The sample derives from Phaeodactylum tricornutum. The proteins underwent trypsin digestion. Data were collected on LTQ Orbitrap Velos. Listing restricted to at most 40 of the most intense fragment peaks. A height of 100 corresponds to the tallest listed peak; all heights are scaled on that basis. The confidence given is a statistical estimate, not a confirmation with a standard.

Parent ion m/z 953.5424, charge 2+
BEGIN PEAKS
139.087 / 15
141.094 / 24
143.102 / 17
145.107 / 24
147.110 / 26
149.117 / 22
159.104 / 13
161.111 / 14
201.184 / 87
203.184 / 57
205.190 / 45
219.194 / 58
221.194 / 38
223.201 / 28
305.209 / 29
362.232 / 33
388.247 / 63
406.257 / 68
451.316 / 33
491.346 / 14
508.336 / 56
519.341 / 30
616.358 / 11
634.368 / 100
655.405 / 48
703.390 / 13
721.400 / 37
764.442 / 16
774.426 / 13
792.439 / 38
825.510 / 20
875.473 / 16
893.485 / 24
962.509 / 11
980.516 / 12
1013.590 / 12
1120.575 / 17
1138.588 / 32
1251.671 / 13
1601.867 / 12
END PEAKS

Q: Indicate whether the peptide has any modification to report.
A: Yes, an iTRAQ 8-plex tag on the N-terminus and an iTRAQ 8-plex tag on K13.

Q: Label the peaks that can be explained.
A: {"451.316": "y1", "508.336": "y2", "655.405": "y3", "825.510": "y5", "1013.590": "y7", "406.257": "b1", "519.341": "b2", "634.368": "b3", "721.400": "b4", "792.439": "b5", "893.485": "b6", "980.516": "b7", "1138.588": "b9", "1251.671": "b10", "616.358": "b3-H2O", "703.390": "b4-H2O", "774.426": "b5-H2O", "875.473": "b6-H2O", "962.509": "b7-H2O", "1120.575": "b9-H2O", "491.346": "a2", "764.442": "a5", "305.209": "tag ion"}

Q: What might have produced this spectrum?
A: (+304.21)-TLDSATSTGIFGK(+304.21)
Reliability: high, 99%

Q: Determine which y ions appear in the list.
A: y1, y2, y3, y5 and y7.

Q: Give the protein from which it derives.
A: Uncharacterized protein (PHATR_46917, B5Y470), residues 147 to 159.

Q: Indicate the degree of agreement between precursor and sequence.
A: Error +1.8 ppm vs. calculated m/z 953.5407.